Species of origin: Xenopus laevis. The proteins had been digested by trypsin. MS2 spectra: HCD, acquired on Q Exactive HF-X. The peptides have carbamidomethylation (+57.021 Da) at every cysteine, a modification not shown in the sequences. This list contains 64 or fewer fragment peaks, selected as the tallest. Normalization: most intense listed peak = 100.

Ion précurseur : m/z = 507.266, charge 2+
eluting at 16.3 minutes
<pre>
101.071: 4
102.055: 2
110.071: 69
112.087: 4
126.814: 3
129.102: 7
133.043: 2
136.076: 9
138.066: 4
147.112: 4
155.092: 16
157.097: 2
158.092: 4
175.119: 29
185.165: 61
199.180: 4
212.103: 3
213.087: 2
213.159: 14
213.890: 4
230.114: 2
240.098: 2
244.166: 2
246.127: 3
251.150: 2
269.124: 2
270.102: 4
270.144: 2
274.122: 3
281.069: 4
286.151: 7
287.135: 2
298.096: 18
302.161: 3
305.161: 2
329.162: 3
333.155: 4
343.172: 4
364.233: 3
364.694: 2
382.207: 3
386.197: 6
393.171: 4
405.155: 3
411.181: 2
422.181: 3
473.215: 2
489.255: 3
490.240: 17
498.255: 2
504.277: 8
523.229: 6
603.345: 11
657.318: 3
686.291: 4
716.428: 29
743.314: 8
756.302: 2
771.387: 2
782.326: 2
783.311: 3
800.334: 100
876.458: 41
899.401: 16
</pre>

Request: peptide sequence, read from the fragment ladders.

Converting the precursor at m/z 507.266 (2+) to neutral mass gives 1012.517 Da.

y series, C-terminal end first, starting from the mass of water plus a proton (19.018):
y1 175.119: +156.101 = R
y ion 504.277: +329.158 = residues left unassigned
y ion 603.345: +99.068 = V
y ion 716.428: +113.083 = L/I
y ion 876.458: +160.030 = C(+57.02)
From the last y ion up to MH+: 137.07 = H

b fragments, read from the N-terminus, starting with one proton (1.007):
b2 298.096: +297.089 = perhaps C(+57.02) + H (order unknown)
b3 411.181: +113.085 = L/I

So far the sequence reads HCLV[gap 329.158]R, with masses in place of the unread parts. Mass does not tell L from I, so L stands for either.

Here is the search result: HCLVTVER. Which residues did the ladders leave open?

Gap 329.158 -> TVE (329.159)
Its calculated mass is 1012.512 Da, and the precursor gives 1012.517.

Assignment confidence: very high
What each peak is: 110.071: immonium H, 876.458: y7, 716.428: y6, 175.119: y1, 298.096: b2, 603.345: y5, 504.277: y4, 286.151: y2-18, 158.092: y1-17, 112.087: immonium R-17, 393.171: b3-18, 270.102: a2, 133.043: immonium C(cam), 498.255: precursor-18^2+, 287.135: y2-17, 411.181: b3, 102.055: immonium E